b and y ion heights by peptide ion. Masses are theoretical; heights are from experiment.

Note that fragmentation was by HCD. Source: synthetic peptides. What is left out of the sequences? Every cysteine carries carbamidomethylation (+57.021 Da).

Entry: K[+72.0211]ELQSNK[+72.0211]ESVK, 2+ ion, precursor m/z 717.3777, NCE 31
<pre>
- 330.166 <100> b2
- 443.250 <82> b3
- 147.113 <57> y1
- 1104.589 <56> y9
- 863.447 <55> y7
- 991.505 <38> y8
- 496.256 <35> y8++
- 462.256 <25> y4
- 1233.632 <22> y10
- 571.309 <20> b4
- 333.213 <20> y3
- 776.415 <14> y6
- 246.181 <7> y2
- 662.372 <6> y5
- 617.320 <6> y10++
- 972.500 <5> b7
- 772.384 <4> b6
- 1101.542 <1> b8
</pre>

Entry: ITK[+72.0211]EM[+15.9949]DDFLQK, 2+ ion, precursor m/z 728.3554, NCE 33
<pre>
- 1041.456 <100> y8
- 147.113 <60> y1
- 912.413 <54> y7
- 1241.572 <52> y9
- 535.324 <40> y4
- 621.290 <39> y9++
- 388.255 <38> y3
- 275.171 <38> y2
- 765.378 <36> y6
- 215.139 <34> b2
- 650.351 <30> y5
- 671.813 <21> y10++
- 1342.620 <15> y10
- 1068.455 <10> b8
- 921.387 <7> b7
- 415.255 <6> b3
- 544.298 <6> b4
</pre>

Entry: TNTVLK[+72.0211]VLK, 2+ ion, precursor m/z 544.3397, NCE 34
<pre>
- 147.113 <100> y1
- 260.197 <63> y2
- 729.414 <52> b6
- 828.483 <35> b7
- 359.265 <23> y3
- 365.211 <20> b6++
- 529.298 <15> b5
- 416.214 <9> b4
- 941.567 <9> b8
- 414.745 <3> b7++
- 216.098 <3> b2
- 317.146 <2> b3
</pre>

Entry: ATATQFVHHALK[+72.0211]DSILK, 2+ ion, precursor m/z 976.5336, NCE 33
<pre>
- 1233.695 <100> y10
- 260.197 <100> y2
- 746.881 <90> b13++
- 790.397 <72> b14++
- 460.313 <72> y4
- 1096.636 <64> y9
- 959.577 <55> y8
- 689.367 <55> b12++
- 147.113 <51> y1
- 1177.611 <50> b11
- 1332.763 <39> y11
- 575.340 <35> y5
- 856.431 <35> b8
- 173.092 <32> b2
- 1479.832 <30> y12
- 1492.754 <28> b13
- 345.177 <27> b4
- 775.456 <25> y6
- 993.490 <23> b9
- 532.767 <22> b10++
</pre>

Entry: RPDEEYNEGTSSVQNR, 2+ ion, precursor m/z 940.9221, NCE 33
<pre>
- 369.188 <100> b3
- 175.119 <76> y1
- 1512.656 <69> y13
- 254.161 <57> b2
- 848.422 <44> y8
- 627.273 <42> b5
- 1254.571 <31> y11
- 1627.683 <26> y14
- 1091.508 <25> y10
- 1383.614 <24> y12
- 1033.422 <24> b8
- 498.231 <22> b4
- 1724.736 <20> y15
- 1191.491 <14> b10
</pre>

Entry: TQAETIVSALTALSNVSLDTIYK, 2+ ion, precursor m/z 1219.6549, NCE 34
<pre>
- 230.114 <100> b2
- 301.151 <65> b3
- 310.176 <53> y2
- 839.451 <49> y7
- 524.308 <36> y4
- 639.335 <35> y5
- 1052.562 <34> y9
- 1424.763 <33> y13
- 1139.594 <33> y10
- 430.193 <30> b4
- 1252.678 <29> y11
- 1695.916 <22> y16
- 531.241 <20> b5
- 1537.847 <19> y14
- 752.419 <19> y6
- 938.519 <18> y8
- 644.325 <17> b6
- 1608.884 <14> y15
- 147.113 <14> y1
- 1115.594 <13> b11
</pre>

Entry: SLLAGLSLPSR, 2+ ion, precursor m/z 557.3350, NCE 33
<pre>
- 729.425 <100> y7
- 800.462 <99> y8
- 201.123 <72> b2
- 559.320 <48> y5
- 913.547 <46> y9
- 314.207 <32> b3
- 359.204 <23> y3
- 672.404 <18> y6
- 472.288 <14> y4
- 175.119 <12> y1
- 442.266 <5> b5
- 385.245 <3> b4
- 262.151 <1> y2
- 555.350 <1> b6
</pre>

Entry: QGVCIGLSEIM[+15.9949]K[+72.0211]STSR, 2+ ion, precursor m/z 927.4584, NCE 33
<pre>
- 1296.646 <100> y11
- 285.156 <71> b3
- 175.119 <43> y1
- 1126.541 <41> y9
- 450.231 <38> y4
- 186.087 <30> b2
- 1409.730 <30> y12
- 910.466 <21> y7
- 1239.625 <21> y10
- 1039.509 <19> y8
- 797.382 <15> y6
- 650.347 <12> y5
- 1725.851 <12> y15
- 363.199 <10> y3
- 262.151 <7> y2
</pre>

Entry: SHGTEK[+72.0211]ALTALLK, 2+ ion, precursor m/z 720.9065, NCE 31
<pre>
- 225.098 <100> b2
- 147.113 <37> y1
- 1216.715 <29> y11
- 260.197 <29> y2
- 1181.616 <18> b11
- 1068.532 <15> b10
- 677.390 <15> y12++
- 383.167 <14> b4
- 282.120 <13> b3
- 1058.646 <9> y9
- 783.363 <8> b7
- 712.326 <7> b6
- 444.318 <6> y4
- 729.487 <6> y7
- 1159.693 <6> y10
- 929.603 <6> y8
- 896.447 <5> b8
- 658.450 <5> y6
- 373.281 <5> y3
- 499.251 <5> b9++
- 512.210 <3> b5
- 545.366 <3> y5
- 997.495 <3> b9
- 1294.700 <3> b12
- 534.770 <2> b10++
- 647.854 <2> b12++
</pre>

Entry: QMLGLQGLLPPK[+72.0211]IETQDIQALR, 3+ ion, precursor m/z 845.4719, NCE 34
<pre>
- 790.936 <100> y13++
- 1073.559 <43> y9
- 1186.643 <33> y10
- 944.516 <26> y8
- 600.383 <22> y5
- 1580.864 <20> y13
- 742.409 <19> y12++
- 175.119 <18> y1
- 1483.812 <17> y12
- 715.410 <17> y6
- 843.468 <16> y7
- 841.460 <13> b8
- 954.544 <12> b9
- 728.376 <10> b7
- 487.299 <10> y4
- 1386.759 <7> y11
- 543.296 <7> b5
- 359.240 <7> y3
- 288.203 <5> y2
- 671.354 <4> b6
- 430.212 <4> b4
- 373.190 <3> b3
- 260.106 <3> b2
- 1348.766 <2> b12
</pre>

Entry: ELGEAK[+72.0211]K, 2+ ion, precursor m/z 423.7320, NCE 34
<pre>
- 147.113 <100> y1
- 604.330 <99> y5
- 717.414 <41> y6
- 347.229 <38> y2
- 418.266 <28> y3
- 300.155 <15> b3
- 547.309 <12> y4
</pre>

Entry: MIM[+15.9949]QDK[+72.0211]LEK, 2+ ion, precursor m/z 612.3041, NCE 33
<pre>
- 979.477 <100> y7
- 832.441 <51> y6
- 245.132 <35> b2
- 704.383 <30> y5
- 147.113 <28> y1
- 589.356 <27> y4
- 490.242 <22> y7++
- 392.167 <16> b3
- 276.155 <15> y2
- 389.239 <13> y3
- 1092.561 <12> y8
- 546.784 <10> y8++
- 835.369 <3> b6
- 635.253 <2> b5
- 1077.495 <1> b8
- 520.226 <1> b4
- 418.188 <1> b6++
</pre>

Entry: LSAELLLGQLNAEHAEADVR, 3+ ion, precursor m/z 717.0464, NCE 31
<pre>
- 274.187 <100> y2
- 705.342 <39> y13++
- 401.203 <33> b4
- 761.884 <28> y14++
- 797.390 <19> y7
- 514.287 <18> b5
- 818.426 <17> y15++
- 1111.513 <16> y10
- 926.433 <14> y8
- 201.123 <13> b2
- 660.331 <13> y6
- 175.119 <12> y1
- 627.371 <10> b6
- 612.802 <10> y11++
- 874.968 <10> y16++
- 460.251 <9> y4
- 997.470 <9> y9
- 1224.597 <8> y11
- 272.160 <7> b3
- 589.294 <7> y5
- 1409.677 <6> y13
- 556.260 <5> y10++
- 389.214 <5> y3
- 676.831 <5> y12++
- 399.199 <4> y7++
- 975.008 <3> y18++
- 499.239 <3> y9++
- 740.455 <3> b7
- 1522.761 <2> y14
- 939.489 <2> y17++
- 1018.524 <2> y19++
- 925.535 <1> b9
- 1352.655 <1> y12
- 845.444 <1> b16++
- 1635.845 <1> y15
- 938.476 <1> b18++
- 463.720 <1> y8++
- 1748.929 <1> y16
- 1489.801 <1> b14
</pre>

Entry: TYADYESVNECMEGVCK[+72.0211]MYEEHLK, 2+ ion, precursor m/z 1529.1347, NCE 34
<pre>
- 451.182 <100> b4
- 265.118 <99> b2
- 818.404 <97> y6
- 655.341 <74> y5
- 949.445 <66> y7
- 397.256 <56> y3
- 260.197 <42> y2
</pre>